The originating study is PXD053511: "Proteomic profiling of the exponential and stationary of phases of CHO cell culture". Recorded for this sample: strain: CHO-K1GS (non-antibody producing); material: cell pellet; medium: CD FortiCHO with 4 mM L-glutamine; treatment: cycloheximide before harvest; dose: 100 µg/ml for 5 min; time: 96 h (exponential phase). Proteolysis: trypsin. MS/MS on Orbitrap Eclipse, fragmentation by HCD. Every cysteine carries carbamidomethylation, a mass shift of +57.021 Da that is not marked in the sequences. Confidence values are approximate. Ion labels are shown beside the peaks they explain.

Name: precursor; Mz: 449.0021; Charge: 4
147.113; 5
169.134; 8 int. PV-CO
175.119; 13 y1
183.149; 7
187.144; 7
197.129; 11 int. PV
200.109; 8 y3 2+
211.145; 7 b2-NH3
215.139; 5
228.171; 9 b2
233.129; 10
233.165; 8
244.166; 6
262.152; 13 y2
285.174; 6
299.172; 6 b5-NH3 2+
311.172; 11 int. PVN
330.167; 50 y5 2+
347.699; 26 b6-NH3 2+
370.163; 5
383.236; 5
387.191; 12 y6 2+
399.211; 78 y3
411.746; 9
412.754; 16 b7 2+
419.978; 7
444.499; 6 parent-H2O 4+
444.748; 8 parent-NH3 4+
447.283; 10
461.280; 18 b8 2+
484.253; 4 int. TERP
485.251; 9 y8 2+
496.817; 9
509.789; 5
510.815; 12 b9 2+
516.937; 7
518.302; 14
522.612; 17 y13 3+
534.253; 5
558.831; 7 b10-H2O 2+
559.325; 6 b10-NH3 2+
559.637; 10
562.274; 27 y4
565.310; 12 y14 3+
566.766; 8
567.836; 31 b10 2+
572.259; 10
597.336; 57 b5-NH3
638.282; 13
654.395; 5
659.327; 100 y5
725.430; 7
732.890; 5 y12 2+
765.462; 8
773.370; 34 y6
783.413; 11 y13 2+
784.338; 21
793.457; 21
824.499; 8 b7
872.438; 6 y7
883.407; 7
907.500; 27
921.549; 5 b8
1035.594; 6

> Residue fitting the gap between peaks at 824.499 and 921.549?
A gap of 97.050 fits proline (P), residue mass 97.053.

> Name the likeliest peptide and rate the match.
1) VKTERPLPVNPYHSR (0.99)